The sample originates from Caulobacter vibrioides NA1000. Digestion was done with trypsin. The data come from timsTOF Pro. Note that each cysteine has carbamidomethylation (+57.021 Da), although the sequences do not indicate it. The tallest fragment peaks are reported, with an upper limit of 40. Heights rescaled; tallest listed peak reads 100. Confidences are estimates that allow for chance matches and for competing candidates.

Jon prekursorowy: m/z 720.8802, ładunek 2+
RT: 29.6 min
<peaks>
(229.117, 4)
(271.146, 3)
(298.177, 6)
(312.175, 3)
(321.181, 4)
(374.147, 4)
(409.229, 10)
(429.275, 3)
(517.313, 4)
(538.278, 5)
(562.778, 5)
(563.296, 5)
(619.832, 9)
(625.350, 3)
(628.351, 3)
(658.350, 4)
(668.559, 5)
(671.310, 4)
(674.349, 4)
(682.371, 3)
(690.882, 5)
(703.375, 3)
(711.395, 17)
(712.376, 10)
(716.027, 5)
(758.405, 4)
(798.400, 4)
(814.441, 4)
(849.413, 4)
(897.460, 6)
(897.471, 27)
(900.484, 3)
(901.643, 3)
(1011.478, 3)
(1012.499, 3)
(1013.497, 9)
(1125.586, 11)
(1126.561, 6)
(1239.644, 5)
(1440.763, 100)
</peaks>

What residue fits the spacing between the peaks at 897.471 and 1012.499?
The gap is 115.028, which matches aspartate (D), residue mass 115.027.

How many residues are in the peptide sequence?
12 residues long.

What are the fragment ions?
- precursor, 1440.763
- y7, 897.471
- y6, 711.395
- y9, 1125.586
- y3, 409.229
- precursor-NH3²⁺, 712.376
- y10²⁺, 619.832
- b3-H2O, 298.177
- y9²⁺, 563.296
- y8, 1012.499
- b4, 429.275
- y2, 312.175

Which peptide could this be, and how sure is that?
1. TTLLDWSSKPHR (almost certain)

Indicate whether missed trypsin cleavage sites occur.
No missed cleavages.

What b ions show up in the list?
b4.

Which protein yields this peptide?
Lipoprotein (CCNA_03168, A0A0H3CE45), residues 180 to 191.